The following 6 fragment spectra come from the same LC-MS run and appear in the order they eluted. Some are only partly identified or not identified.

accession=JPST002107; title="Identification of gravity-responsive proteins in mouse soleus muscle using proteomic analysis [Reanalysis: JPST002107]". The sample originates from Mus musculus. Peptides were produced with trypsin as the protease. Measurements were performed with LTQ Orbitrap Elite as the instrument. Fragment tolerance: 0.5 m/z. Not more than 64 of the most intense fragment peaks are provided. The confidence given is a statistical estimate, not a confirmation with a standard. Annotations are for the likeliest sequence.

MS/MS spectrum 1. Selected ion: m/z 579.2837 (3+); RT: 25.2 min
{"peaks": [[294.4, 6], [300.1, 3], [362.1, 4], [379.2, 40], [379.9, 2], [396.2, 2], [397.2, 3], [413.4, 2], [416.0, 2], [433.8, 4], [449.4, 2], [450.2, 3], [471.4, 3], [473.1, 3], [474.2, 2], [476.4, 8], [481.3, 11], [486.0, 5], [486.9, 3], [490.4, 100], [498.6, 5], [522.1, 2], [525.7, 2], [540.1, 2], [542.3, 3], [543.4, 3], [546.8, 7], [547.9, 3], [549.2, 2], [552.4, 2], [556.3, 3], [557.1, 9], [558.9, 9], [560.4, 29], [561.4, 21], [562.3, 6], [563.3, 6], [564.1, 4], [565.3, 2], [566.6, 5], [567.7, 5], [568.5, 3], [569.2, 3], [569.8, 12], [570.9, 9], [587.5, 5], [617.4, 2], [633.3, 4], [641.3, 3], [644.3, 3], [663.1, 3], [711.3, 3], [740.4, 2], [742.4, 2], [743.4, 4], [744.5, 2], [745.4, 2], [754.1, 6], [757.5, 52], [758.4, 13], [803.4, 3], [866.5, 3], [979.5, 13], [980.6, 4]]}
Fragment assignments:
587.5,y5
644.3,y6 +G
757.5,y7 +P(+15.99)
379.2,y7 2+
560.4,y17 3+
471.4,b5
866.5,b10
979.5,b11 +L
490.4,b11 2+
481.3,b11-H2O 2+
758.4,y7 isotope
980.6,b11 isotope
Call: GARGEPGPSGLP(+15.99)GP(+15.99)P(+15.99)GER 75%

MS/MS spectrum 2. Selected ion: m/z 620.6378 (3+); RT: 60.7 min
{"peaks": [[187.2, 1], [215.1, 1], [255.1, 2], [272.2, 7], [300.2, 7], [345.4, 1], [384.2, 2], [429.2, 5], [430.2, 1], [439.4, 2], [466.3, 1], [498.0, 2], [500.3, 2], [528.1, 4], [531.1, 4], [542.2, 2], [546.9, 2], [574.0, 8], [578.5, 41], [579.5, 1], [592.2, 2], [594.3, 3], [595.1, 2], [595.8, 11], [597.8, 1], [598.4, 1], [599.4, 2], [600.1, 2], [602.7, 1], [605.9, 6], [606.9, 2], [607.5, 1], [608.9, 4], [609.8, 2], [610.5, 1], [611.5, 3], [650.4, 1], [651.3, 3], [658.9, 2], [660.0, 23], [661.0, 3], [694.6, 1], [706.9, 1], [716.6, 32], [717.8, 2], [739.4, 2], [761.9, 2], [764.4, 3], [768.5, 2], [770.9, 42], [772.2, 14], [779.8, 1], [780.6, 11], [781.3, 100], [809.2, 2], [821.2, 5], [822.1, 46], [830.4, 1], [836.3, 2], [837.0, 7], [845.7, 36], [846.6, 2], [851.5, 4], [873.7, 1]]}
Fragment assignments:
531.1,y9 2+
660.0,y11 2+ +EE
716.6,y12 2+ +L
781.3,y13 2+ +E
845.7,y14 2+ +E
300.2,b2 +(+57.02)-IE
429.2,b3 +E
764.4,b12 2+
272.2,a2
430.2,b3 isotope
Call: (+57.02)-IEELEEEIEAERASR 60%; alternatively IE(+57.02)ELEEEIEAERASR 10%
Positional isomers that this scan does not fully resolve.

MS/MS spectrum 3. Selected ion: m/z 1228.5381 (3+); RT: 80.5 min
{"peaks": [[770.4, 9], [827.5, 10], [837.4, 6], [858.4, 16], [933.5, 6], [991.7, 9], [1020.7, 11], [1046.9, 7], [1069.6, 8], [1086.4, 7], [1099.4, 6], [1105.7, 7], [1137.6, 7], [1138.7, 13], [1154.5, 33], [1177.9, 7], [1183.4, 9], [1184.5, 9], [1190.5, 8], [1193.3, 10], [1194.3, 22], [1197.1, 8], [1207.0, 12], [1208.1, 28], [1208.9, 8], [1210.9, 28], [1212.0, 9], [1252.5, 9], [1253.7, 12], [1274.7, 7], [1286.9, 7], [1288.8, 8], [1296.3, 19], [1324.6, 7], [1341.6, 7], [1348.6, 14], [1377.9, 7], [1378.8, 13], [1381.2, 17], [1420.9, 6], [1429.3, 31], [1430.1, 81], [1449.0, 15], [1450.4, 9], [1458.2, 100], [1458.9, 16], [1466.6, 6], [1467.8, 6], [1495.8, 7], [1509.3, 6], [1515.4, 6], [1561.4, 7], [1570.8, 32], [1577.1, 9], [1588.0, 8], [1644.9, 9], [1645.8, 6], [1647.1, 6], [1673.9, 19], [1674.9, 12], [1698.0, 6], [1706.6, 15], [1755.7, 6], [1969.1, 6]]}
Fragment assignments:
933.5,y7
1137.6,y9 +FG
1252.5,y10 +D
837.4,y15 2+
1020.7,y19 2+
1105.7,y21 2+ +P(+15.99)G
1190.5,y23 2+ +GP(+15.99)
1429.3,y28 2+
1706.6,y35 2+
770.4,b9
827.5,b10 +G
1588.0,b18
1644.9,b19 +G
1561.4,y32-H2O 2+
1673.9,y15 or b36 2+
1645.8,b19 isotope
Call: GSQGSQGPAGPP(+15.99)GPP(+15.99)GP(+15.99)P(+15.99)GPP(+15.99)GVSGGGYDFGFEGDFYR 10%; alternatively GSQGSQGPAGPP(+15.99)GP(+15.99)P(+15.99)GPP(+15.99)GPP(+15.99)GVSGGGYDFGFEGDFYR 10%; alternatively GSQGSQGPAGP(+15.99)P(+15.99)GPP(+15.99)GPP(+15.99)GPP(+15.99)GVSGGGYDFGFEGDFYR 10%
Positional isomers that this scan does not fully resolve.

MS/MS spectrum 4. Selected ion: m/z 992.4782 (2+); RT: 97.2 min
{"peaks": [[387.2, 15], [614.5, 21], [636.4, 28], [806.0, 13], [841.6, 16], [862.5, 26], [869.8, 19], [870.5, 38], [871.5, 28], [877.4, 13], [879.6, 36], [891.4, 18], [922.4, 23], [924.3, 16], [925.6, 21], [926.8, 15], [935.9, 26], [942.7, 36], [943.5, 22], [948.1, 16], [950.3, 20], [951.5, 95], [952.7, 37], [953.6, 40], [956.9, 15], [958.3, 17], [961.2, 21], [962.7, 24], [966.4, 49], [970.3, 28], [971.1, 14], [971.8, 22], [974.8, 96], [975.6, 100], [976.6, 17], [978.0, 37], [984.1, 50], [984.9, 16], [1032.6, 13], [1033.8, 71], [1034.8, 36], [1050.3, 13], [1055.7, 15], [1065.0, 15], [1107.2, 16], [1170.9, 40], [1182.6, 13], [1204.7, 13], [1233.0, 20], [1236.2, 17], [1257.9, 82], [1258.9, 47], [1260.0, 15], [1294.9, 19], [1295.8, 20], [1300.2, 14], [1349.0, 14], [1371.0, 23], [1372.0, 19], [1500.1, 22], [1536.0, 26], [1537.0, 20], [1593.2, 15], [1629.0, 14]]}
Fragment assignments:
1033.8,y10
1170.9,y11 +D(+21.98)
1257.9,y12 +S
1371.0,y13 +I
1500.1,y14 +E
1629.0,y15 +E
935.9,y17 2+ +LQ
614.5,b5
951.5,b8 +ISD(+21.98)
1294.9,b11 +LTE
1536.0,b13 +QL
952.7,b8 isotope
1034.8,y10 isotope
1258.9,y12 isotope
1295.8,b11 isotope
1372.0,y13 isotope
1537.0,b13 isotope
Call: NLQEEISDLTEQLGSTGK and a sodium ion in place of a proton (+21.982 Da), position not fixed by the fragments 90%
From protein: Myosin-7 (Myh7, Q91Z83)

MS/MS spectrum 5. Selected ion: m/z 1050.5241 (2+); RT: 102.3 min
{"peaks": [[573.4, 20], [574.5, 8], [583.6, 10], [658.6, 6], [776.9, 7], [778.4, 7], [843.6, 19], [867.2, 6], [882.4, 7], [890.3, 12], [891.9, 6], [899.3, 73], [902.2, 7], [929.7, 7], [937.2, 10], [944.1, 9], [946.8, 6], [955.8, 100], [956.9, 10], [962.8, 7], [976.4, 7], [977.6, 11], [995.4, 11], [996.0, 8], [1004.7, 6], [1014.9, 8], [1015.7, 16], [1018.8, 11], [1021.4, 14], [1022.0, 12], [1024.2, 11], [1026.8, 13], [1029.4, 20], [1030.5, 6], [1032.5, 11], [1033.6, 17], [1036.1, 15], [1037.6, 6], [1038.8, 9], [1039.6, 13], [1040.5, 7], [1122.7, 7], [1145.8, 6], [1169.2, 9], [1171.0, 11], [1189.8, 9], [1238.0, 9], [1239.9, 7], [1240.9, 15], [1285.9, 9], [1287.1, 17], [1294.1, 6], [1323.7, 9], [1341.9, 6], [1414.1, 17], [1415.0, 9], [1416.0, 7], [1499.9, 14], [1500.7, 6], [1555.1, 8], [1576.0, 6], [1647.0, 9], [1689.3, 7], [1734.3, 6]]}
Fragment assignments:
1015.7,y10
899.3,y18 2+
955.8,y19 2+ +L
1647.0,b16
890.3,y18-H2O 2+
946.8,y19-H2O 2+
583.6,b5-H2O or y5-H2O
843.6,b8 or y8
1499.9,y15 or b15
Call: (+43.01)-FLPTVGGQLETAGQGFSYGK 40%

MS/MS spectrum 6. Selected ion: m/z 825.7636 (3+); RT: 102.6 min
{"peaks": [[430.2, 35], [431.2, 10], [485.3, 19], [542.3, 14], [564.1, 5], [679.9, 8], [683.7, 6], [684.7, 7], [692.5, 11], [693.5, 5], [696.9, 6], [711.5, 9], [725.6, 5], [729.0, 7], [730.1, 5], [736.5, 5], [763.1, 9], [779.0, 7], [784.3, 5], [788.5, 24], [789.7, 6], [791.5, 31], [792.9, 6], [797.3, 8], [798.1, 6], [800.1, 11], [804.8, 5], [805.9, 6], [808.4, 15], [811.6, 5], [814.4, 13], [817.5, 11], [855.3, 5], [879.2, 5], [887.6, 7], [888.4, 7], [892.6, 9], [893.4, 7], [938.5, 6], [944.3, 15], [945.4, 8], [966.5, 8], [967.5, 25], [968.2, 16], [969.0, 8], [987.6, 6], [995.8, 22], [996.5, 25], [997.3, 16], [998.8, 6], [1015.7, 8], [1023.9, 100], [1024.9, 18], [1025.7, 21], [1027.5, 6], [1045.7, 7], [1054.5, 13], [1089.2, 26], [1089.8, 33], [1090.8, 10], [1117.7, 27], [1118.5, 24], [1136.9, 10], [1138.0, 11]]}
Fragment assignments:
430.2,y4
692.5,y6 +FD
791.5,y7 +V
967.5,y17 2+
1089.2,y20 2+ +GAD
542.3,b5
779.0,b14 2+
892.6,b16 2+ +KV
1023.9,b18 2+ +FD
1136.9,b20 2+ +PE
431.2,y4 isotope
693.5,y6 isotope
Call: (+57.02)-LKGADPEETILNAFKVFDPEGK 20%; alternatively LK(+57.02)GADPEETILNAFKVFDPEGK 20%; alternatively LKGADPEE(+57.02)TILNAFKVFDPEGK 10%; alternatively LKGAD(+57.02)PEETILNAFKVFDPEGK 10%
Positional isomers that this scan does not fully resolve.